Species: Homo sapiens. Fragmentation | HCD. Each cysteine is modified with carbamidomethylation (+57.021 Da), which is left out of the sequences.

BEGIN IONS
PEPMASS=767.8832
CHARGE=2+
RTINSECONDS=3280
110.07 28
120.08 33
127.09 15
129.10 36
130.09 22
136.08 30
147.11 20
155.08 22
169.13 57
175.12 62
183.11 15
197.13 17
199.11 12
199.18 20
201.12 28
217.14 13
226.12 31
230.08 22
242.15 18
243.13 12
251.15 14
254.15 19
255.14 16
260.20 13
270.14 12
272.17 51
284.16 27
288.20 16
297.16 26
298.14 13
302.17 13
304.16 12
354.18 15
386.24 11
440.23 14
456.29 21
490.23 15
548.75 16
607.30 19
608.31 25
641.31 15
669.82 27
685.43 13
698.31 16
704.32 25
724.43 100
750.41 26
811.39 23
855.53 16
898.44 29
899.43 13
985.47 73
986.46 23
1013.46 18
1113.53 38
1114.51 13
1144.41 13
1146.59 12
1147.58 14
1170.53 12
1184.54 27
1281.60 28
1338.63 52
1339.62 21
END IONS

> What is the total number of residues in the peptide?
Its length is 14 residues.

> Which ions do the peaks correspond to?
y1 at 175.12, y3 at 440.23, y5 at 698.31, y6 at 811.39, y7 at 898.44, y8 at 985.47, y9 at 1113.53, y10 at 1184.54, y11 at 1281.60, y11 2+ at 641.31, y12 at 1338.63, y12 2+ at 669.82, b2 at 197.13, b3 at 254.15, y9-NH3 2+ at 548.75, a2 at 169.13, internal-GPA at 226.12, internal-PAQ at 297.16, internal-GPAQ at 354.18, imm(H) at 110.07

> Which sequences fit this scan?
PVGPAQSSLEEQHR
Match confidence: confident, 99%

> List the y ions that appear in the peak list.
y1, y3, y5, y6, y7, y8, y9, y10, y11 and y12.

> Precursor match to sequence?
The m/z should be 767.8841 in theory, so the error is -1.1 ppm.

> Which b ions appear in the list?
b2 and b3.

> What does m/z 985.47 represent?
Ion: y8. m/z: 985.47. Corresponds to the last 8 residues (SSLEEQHR), charge 1+.